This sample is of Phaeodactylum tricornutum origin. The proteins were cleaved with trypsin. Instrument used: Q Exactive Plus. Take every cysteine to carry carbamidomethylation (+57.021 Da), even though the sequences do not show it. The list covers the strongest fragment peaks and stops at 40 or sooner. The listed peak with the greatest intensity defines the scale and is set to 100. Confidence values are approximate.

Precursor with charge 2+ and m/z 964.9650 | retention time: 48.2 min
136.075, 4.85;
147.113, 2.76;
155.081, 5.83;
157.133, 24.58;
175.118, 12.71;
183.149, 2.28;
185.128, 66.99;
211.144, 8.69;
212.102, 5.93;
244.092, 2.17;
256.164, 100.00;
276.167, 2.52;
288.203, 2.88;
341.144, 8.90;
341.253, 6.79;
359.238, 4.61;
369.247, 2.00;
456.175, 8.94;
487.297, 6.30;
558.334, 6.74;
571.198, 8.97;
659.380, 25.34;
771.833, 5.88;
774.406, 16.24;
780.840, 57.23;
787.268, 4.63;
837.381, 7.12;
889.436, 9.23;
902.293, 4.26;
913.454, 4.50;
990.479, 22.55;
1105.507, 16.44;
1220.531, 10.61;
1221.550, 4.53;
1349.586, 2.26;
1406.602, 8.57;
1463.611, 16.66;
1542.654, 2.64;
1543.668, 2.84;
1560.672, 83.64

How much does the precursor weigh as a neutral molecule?
1927.915 Da, where the mass equals 2 times (m/z − 1.00728).

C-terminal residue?
R = arginine.

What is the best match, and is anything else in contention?
ALALPGGEDDTDDTAGAAIR
Certainty: very high

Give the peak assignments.
256.164 = b_3, 1560.672 = y_16, 185.128 = b_2, 780.840 = y_16²⁺, 659.380 = y_7, 157.133 = a_2, 990.479 = y_10, 1463.611 = y_15, 1105.507 = y_11, 774.406 = y_8, 175.118 = y_1, 1220.531 = y_12, 889.436 = y_9, 571.198 = internal-PGGEDD, 341.144 = internal-PGGE, 211.144 = internal-LP, 1406.602 = y_14, 837.381 = y_17²⁺, 341.253 = a_4, 558.334 = y_6, 487.297 = y_5, 212.102 = internal-PGG, 771.833 = y_16-H2O²⁺, 155.081 = internal-PG, 359.238 = y_3, 288.203 = y_2, 1543.668 = y_16-H2O M+1, 1542.654 = y_16-H2O, 183.149 = internal-LP-CO, 1349.586 = y_13, 244.092 = internal-GGE, 369.247 = b_4

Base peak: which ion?
At m/z 256.164: b_3, corresponding to the first 3 residues (ALA), charge 1+.

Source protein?
SEC7 domain-containing protein (PTTT1_LOCUS9206, A0A8J9T0E8), residues 119 to 138.

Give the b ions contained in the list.
b2, b3 and b4.